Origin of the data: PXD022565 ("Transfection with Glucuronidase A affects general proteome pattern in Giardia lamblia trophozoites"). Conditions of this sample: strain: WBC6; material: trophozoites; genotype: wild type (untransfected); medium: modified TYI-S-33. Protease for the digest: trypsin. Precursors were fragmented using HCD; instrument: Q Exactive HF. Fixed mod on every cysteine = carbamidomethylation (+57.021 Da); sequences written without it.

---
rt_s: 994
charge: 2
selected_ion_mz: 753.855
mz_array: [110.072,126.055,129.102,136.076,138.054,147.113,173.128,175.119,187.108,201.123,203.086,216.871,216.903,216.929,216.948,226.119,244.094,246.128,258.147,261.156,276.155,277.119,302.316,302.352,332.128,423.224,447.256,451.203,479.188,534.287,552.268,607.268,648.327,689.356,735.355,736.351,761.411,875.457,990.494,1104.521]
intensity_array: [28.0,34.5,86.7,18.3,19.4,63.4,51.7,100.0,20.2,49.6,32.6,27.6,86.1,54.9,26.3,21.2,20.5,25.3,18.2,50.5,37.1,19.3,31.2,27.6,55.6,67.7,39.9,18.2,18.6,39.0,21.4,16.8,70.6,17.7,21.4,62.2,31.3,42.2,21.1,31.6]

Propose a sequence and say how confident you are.
ISSDNDNINSSVNK
Confidence: high, 99%

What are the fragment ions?
* 129.102 = y1-H2O+
* 147.113 = y1+
* 173.128 = a2+
* 201.123 = b2+
* 261.156 = y2+
* 447.256 = y4+
* 534.287 = y5+
* 648.327 = y6+
* 761.411 = y7+
* 875.457 = y8+
* 990.494 = y9+
* 1104.521 = y10+

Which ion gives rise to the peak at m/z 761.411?
The peak at m/z 761.411 is assigned to y7+, which represents the last 7 residues (INSSVNK), charge 1+.